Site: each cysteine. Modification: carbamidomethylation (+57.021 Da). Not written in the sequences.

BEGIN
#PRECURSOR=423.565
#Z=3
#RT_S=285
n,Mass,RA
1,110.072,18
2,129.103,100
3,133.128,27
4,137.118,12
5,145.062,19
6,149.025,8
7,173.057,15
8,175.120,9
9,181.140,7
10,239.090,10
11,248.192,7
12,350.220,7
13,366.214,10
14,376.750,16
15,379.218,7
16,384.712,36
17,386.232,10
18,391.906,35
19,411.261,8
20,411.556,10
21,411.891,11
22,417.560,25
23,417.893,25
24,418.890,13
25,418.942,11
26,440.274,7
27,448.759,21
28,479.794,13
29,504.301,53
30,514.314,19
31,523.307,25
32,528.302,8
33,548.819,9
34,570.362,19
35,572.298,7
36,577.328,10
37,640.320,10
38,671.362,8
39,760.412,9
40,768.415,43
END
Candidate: N[+0.9840]GSLKPGSSHRK [near certain]
Modified residues: deamidation on N1
Formula: C52H89N19O18
Bond coverage: 6 of 11
Source protein: Tyrosine-protein kinase BTK (BTK, Q06187)
Species: Homo sapiens
Measured neutral mass: 1267.673 Da
Order not fixed by the main ion series: S3-L4, G7-S9, H10-K12
Interpreted peaks: 440.274: y3; 671.362: y6; 768.415: y7; 384.712: y7^2+; 448.759: y8^2+; 548.819: y10^2+; 366.214: y10^3+; 577.328: y11^2+; 173.057: b2; 129.103: y1-H2O; 145.062: a2; 417.560: precursor-H2O^3+; 417.893: precursor-NH3^3+; 110.072: immonium H

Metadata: The sample material stems from Homo sapiens. Experimental condition: extract: whole proteome; method: triplex SILAC (light/medium/heavy), basic reversed-phase fractionation, Q Exactive; silac mix: light DMSO, medium lenalidomide 1 uM, heavy lenalidomide 10 uM; fraction: 23. The digestion used trypsin. Fragmented using HCD.